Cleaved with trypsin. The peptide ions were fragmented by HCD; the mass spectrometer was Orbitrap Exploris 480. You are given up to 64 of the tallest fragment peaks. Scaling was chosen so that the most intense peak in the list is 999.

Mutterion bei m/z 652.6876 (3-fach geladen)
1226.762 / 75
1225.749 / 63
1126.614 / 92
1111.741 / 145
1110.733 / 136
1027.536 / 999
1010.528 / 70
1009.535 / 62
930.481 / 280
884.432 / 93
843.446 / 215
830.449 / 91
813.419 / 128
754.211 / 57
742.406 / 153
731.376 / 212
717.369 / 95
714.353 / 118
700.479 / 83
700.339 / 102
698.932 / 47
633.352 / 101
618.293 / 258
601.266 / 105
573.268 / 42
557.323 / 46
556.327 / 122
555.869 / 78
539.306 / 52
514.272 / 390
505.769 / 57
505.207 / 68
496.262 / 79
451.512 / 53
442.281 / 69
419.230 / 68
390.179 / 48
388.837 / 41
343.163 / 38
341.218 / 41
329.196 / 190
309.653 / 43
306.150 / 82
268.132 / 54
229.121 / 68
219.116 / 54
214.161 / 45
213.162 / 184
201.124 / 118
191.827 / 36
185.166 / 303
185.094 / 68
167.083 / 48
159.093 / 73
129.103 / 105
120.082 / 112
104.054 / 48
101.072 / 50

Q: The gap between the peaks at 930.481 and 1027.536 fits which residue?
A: The gap equals 97.055 and corresponds to proline (P), which has a residue mass of 97.053.

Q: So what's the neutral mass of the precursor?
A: 1955.041 Da, from (m/z − 1.00728) × 3.

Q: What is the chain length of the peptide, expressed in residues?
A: Its length is 17 residues.

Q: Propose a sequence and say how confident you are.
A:
1. IDNFQLVVPSTWNLGPR: 99%

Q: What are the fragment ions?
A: imm. Q (101.07); imm. F (120.08); imm. W (159.09); internal PS-H2O (167.08); internal PS (185.09); internal LV-CO (185.17); a2 (201.12); internal LV (213.16); b2 (229.12); y3 (329.20); internal QLV (341.22); b3 (343.16); internal NFQ (390.18); y4 (442.28); internal DNFQ (505.21); y9-NH3++ (505.77); y9++ (514.27); y5-NH3 (539.31); y5 (556.33); b5-NH3 (601.27); b5 (618.29); b6-NH3 (714.35); b6 (731.38); y6 (742.41); b7-NH3 (813.42); b7 (830.45); y7 (843.45); y8 (930.48); b9-NH3 (1009.54); y9-NH3 (1010.53); y9 (1027.54); y10 (1126.61)